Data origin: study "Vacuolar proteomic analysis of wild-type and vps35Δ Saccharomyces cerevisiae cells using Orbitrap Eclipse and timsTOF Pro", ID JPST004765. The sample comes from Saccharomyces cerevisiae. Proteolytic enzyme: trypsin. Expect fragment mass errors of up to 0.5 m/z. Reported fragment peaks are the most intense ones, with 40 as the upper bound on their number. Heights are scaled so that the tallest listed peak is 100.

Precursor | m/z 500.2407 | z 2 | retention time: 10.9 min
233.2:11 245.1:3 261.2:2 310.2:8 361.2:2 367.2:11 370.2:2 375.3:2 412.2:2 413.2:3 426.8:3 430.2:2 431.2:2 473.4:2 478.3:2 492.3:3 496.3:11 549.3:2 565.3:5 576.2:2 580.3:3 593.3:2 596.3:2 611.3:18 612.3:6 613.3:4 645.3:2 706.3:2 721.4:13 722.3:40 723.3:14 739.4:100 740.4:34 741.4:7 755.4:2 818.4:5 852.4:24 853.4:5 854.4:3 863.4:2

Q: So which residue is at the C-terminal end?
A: The residue is lysine (K).

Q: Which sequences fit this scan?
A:
#1 FLQDEGYK 99%

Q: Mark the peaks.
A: a2 at 233.2, b2 at 261.2, y2 at 310.2, y3 at 367.2, y6++ at 370.2, y7++ at 426.8, y4-H2O at 478.3, y4 at 496.3, y5-H2O at 593.3, y5 at 611.3, y5 M+1 at 612.3, y6-H2O at 721.4, y6-NH3 at 722.3, y6-NH3 M+1 at 723.3, y6 at 739.4, y6 M+1 at 740.4, y7 at 852.4, b7 at 853.4, b7 M+1 at 854.4

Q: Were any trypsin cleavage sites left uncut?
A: None were missed.

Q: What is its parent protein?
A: Activator of stress genes 1 (ASG1, P40467), residues 319 to 326.